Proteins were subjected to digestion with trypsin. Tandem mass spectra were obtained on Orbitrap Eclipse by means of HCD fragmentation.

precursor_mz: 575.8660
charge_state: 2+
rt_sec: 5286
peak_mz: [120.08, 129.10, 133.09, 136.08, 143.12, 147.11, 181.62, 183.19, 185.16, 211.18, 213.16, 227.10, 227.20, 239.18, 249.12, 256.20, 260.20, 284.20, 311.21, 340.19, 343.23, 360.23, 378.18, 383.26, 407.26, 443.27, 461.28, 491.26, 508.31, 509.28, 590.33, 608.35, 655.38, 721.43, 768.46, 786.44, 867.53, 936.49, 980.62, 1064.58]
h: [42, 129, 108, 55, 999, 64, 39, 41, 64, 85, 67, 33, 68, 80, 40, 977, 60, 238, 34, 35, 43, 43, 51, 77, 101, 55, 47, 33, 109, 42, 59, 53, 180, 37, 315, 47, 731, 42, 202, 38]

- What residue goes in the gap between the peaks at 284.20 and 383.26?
  The gap comes to 99.06. The residue that fits is valine (V), residue mass 99.07.

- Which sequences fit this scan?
  [Carbamidomethyl]-LLVLFTFLK - good, 85%

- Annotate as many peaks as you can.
  120.08 → immonium F
129.10 → y1-H2O
143.12 → a1
147.11 → y1
185.16 → int LV-CO
213.16 → int LV
249.12 → int FT
256.20 → a2
260.20 → y2
284.20 → b2
360.23 → int VLF
383.26 → b3
407.26 → y3
461.28 → int VLFT
508.31 → y4
509.28 → int LFTF
655.38 → y5
768.46 → y6
867.53 → y7
980.62 → y8

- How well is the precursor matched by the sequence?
  The calculated m/z comes out at 575.8654, for an error of +1.1 ppm.

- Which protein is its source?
  Probable ATP-dependent RNA helicase pitchoune (pit, Q9VD51), residues 421 to 429.

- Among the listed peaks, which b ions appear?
  b2 and b3.